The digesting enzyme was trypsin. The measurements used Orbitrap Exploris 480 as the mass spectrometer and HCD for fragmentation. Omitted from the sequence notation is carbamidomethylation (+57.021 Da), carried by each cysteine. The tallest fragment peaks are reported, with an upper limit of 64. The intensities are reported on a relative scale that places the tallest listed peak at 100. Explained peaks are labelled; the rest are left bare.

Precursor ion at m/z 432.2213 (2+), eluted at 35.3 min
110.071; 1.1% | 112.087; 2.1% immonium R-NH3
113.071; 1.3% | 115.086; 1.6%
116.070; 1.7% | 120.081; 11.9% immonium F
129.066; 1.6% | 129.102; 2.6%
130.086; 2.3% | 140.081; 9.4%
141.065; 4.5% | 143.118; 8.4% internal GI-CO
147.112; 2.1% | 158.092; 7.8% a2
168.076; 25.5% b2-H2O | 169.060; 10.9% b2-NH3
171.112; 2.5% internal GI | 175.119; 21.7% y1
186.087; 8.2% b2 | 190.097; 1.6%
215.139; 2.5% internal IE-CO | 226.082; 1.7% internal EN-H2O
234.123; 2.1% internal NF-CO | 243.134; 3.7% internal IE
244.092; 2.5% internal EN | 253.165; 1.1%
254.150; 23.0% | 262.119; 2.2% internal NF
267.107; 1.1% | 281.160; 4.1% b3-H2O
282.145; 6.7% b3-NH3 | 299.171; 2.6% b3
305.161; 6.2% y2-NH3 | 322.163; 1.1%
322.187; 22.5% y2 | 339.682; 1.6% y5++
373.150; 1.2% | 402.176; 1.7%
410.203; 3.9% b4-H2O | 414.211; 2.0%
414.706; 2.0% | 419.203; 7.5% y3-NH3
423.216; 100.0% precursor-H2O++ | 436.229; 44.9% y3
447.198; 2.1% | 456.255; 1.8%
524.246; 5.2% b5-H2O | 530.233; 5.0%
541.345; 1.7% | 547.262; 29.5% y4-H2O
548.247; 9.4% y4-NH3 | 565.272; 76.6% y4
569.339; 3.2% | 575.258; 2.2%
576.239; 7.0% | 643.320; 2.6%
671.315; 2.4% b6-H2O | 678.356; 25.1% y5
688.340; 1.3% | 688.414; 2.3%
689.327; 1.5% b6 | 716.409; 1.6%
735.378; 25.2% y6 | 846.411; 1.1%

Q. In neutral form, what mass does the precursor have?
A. Mass (neutral) 862.428 Da, computed as (m/z − 1.00728) × 2.

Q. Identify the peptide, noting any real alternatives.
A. QGIENFR, probability 0.99

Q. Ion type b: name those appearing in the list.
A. b2, b3 and b6.

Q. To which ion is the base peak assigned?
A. Peak m/z 423.216 -> precursor-H2O++: the whole peptide after loss of water.

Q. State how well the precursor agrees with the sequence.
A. m/z (calc) = 432.2221; error = -1.9 ppm.

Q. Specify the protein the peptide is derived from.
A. Sucrose-binding protein (SBP, Q04672, Glycine max), residues 143 to 149 (other genes whose proteins hold it: 4).